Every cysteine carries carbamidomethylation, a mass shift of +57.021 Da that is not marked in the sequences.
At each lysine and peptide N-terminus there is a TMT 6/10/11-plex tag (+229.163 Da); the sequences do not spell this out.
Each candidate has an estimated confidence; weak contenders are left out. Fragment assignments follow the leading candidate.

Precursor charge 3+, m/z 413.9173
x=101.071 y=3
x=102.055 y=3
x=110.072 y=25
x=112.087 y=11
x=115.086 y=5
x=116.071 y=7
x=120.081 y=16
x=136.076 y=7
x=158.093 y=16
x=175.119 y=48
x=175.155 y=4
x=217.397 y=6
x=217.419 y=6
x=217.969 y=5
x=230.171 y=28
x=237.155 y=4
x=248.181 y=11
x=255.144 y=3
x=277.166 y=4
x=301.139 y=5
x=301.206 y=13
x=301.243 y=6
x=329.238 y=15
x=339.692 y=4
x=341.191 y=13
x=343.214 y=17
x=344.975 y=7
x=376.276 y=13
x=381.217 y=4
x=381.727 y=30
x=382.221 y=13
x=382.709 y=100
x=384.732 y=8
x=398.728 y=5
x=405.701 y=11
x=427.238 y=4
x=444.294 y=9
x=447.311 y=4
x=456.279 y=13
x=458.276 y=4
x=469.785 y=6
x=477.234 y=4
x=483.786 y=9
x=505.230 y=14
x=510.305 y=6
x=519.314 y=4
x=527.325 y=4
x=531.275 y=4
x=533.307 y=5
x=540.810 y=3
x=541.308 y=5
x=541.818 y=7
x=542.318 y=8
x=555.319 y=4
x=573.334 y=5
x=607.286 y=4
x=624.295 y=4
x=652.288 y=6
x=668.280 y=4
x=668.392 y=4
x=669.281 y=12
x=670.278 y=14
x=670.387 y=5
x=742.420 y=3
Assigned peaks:
112.087 imm(R-17)
158.093 y1-17
175.119 y1
230.171 tag ion
237.155 b2^2
277.166 b3-17^2
398.728 b5^2
427.238 b6^2
444.294 y4
456.279 b2-17
483.786 b7^2
533.307 b8^2
573.334 y5
670.387 y6
Peptide candidates: {"SRPPQ[Deamidated]GLVR": "99%"}
Modified residues: deamidation on Q5 | Chemical formula: C51[13C]4H95N16[15N]O15 | Calculated mass: 1238.7298 Da | Precursor error: +0.2 ppm | Matched intensity: 25% | Cleavages seen: 7 of 8 | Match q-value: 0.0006 | Residues the ladder does not order: S1-R2

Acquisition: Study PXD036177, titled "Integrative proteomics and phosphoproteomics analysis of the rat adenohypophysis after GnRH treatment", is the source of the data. The analysed material came from Rattus norvegicus. The sample: material: adenohypophysis; multiplexed conditions: negative control and GnRH (gonadorelin) treated. Enzymatic digestion was performed using trypsin. Instrument used: Q Exactive HF. Fragmentation used: HCD.